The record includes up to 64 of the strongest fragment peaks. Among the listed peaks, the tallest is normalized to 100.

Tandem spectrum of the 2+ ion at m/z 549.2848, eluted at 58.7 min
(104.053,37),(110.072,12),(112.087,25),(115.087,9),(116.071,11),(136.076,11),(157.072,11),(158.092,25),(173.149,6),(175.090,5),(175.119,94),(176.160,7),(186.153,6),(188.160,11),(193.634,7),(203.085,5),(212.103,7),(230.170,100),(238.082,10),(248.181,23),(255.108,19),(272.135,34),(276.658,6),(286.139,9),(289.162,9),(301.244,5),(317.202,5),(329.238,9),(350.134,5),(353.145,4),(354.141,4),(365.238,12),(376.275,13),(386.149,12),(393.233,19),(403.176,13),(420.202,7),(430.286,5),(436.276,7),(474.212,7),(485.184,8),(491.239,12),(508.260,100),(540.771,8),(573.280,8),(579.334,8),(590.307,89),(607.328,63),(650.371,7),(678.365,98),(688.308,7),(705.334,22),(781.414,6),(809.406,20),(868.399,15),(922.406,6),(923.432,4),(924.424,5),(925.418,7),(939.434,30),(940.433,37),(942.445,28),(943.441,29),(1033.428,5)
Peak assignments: 175.119 y1 | 289.162 y2 | 420.202 y3 | 491.239 y4 | 590.307 y5 | 705.334 y6 | 393.233 b1 | 508.260 b2 | 607.328 b3 | 678.365 b4 | 809.406 b5 | 158.092 y1-NH3 | 272.135 y2-NH3 | 403.176 y3-NH3 | 474.212 y4-NH3 | 573.280 y5-NH3 | 688.308 y6-NH3 | 365.238 a1 | 579.334 a3 | 650.371 a4 | 781.414 a5 | 540.771 parent-NH3++ | 175.090 AM-CO internal | 203.085 AM internal | 286.139 DVA internal | 104.053 immonium M | 112.087 immonium R-NH3 | 136.076 immonium Y | 230.170 whole tag
Match: [TMT6plex]-YDVAMNR [0.99]
Calculated mass: 1096.5538 Da | Share of listed intensity explained: 69% | Bonds covered: 6 of 6

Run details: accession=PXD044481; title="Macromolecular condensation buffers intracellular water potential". The analysed material came from Mus musculus. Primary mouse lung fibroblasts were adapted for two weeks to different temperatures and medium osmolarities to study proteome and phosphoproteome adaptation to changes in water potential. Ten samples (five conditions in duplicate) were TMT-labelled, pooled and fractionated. The sample: material: primary lung fibroblasts; tmt channels: control, hypoosmotic, hyperosmotic, low temperature, high temperature (duplicates) mixed in one run. Digested with trypsin. Spectra were recorded on Q Exactive using HCD fragmentation.